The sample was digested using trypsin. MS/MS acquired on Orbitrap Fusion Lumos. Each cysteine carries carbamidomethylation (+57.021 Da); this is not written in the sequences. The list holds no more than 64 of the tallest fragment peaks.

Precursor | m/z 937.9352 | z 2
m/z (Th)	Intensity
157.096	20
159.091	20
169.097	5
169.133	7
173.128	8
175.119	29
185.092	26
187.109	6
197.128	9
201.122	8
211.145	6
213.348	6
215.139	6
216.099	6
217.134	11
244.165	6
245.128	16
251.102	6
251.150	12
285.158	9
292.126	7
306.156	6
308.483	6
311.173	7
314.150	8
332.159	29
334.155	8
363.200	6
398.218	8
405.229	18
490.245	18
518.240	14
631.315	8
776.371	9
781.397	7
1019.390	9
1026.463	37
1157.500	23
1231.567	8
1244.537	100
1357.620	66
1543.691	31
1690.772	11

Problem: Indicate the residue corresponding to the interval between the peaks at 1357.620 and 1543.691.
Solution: The spacing comes out at 186.071. That corresponds to tryptophan (W), residue mass 186.079.

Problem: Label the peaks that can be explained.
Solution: y10 = 1244.54, y11 = 1357.62, y8 = 1026.46, y12 = 1543.69, y1 = 175.12, b3 = 332.16, b2 = 185.09, y9 = 1157.50, imm W = 159.09, a2 = 157.10, y3 = 405.23, a4 = 490.25, int PF = 245.13, b4 = 518.24, y13 = 1690.77, int PF-CO = 217.13, y6 = 776.37, int FW = 334.16, b3-H2O = 314.15, int LS = 201.12, int LS-CO = 173.13, b5 = 631.32, int YQ = 292.13, int SY = 251.10

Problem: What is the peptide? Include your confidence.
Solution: SPFWLSMSYQQDMVR, confident, 99%

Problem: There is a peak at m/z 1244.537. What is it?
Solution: It is y10 at m/z 1244.537: the last 10 residues (SMSYQQDMVR), charge 1+.

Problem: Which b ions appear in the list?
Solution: b2, b3, b4 and b5.